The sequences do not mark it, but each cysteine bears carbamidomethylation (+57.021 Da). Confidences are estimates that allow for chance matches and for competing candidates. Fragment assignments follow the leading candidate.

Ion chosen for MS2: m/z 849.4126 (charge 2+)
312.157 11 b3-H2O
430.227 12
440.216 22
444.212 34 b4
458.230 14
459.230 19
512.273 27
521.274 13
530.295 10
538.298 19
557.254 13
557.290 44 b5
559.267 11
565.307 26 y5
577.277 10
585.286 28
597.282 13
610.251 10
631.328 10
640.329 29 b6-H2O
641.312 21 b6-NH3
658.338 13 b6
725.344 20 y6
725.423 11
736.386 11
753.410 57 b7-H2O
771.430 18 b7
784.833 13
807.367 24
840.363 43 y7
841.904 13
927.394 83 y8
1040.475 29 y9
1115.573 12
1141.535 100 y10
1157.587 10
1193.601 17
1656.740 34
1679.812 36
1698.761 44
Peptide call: VTENLTISDCYVAGR 99%
Mods: only the fixed ones
Elemental formula: C71H116N20O26S
Calculated mass: 1696.8090 Da
Explained intensity: 54%
Cleavages seen: 7 of 14
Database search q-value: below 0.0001

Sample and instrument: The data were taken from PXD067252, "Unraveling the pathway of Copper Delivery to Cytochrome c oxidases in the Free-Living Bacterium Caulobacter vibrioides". Taxonomy: Caulobacter vibrioides NA1000. The peptides come from proteins digested with trypsin. Note that the instrument was timsTOF Pro.